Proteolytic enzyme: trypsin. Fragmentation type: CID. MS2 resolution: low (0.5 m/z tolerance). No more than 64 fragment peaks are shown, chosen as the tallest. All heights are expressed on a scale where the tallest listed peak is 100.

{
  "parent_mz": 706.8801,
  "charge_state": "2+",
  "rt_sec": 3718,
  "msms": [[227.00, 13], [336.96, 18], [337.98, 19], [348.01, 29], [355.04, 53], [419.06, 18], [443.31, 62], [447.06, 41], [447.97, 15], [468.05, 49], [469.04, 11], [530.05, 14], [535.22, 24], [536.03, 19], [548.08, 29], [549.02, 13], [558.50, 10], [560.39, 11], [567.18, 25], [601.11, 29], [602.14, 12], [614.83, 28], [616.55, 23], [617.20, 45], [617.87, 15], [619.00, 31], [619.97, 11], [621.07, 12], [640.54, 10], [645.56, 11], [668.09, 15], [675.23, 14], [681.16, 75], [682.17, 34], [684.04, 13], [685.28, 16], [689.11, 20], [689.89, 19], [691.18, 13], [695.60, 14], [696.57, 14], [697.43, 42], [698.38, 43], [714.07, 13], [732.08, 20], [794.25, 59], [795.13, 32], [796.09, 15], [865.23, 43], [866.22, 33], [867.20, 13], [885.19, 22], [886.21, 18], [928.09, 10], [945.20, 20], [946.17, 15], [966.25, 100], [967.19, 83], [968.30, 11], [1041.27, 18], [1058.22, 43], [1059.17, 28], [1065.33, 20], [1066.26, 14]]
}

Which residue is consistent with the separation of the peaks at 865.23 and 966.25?
Between the peaks lies a gap of 101.02, matching threonine (T), for which the residue mass is 101.05.

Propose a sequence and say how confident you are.
SPYVTALNVLQAH
Confidence: 99%

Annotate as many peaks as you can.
{"y2": 227.00, "y3-18": 336.96, "y3-17": 337.98, "b3": 348.01, "y3": 355.04, "a4": 419.06, "b4": 447.06, "b4 isotope": 447.97, "y4": 468.05, "y4 isotope": 469.04, "b5-18": 530.05, "b5": 548.08, "b5 isotope": 549.02, "y5": 567.18, "b6-18": 601.11, "b6-18 isotope": 602.14, "y11(2+)": 614.83, "b6": 619.00, "b6 isotope": 619.97, "y6": 681.16, "y6 isotope": 682.17, "p-18(2+)": 697.43, "b7": 732.08, "y7": 794.25, "y7 isotope": 795.13, "y8": 865.23, "b9": 945.20, "y9": 966.25, "b10-17": 1041.27, "y10": 1065.33, "y10 isotope": 1066.26}

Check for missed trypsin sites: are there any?
No.

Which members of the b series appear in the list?
b3, b4, b5, b6, b7 and b9.

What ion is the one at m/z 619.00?
The signal at m/z 619.00 corresponds to b6, namely the first 6 residues (SPYVTA), charge 1+.